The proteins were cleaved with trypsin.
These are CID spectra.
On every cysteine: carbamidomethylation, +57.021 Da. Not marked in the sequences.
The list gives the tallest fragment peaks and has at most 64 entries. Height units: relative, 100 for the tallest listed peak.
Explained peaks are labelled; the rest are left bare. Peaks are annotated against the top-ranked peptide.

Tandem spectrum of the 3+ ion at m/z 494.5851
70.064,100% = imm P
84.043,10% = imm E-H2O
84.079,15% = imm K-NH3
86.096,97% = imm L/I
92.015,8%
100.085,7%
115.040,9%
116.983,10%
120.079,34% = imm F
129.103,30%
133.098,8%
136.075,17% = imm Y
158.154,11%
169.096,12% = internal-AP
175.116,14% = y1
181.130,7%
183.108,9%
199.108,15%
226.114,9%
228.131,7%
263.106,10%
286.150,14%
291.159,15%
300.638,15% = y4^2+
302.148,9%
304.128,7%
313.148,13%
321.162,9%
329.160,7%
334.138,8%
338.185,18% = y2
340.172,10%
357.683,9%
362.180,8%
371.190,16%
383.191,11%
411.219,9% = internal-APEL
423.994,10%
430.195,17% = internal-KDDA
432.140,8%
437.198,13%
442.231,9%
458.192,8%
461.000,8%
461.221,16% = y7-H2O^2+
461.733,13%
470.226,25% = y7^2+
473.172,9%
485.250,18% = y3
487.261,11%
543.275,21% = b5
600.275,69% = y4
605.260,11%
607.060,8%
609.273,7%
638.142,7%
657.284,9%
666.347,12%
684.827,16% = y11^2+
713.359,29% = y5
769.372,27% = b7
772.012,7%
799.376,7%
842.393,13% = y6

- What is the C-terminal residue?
  Arginine, written R.

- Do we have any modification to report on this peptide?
  No, nothing to report.

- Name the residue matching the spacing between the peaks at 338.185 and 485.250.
  The separation is 147.065, consistent with phenylalanine (F) at residue mass 147.068.

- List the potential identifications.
  IKDDAPELDFYR
Estimated confidence: fairly high, 90%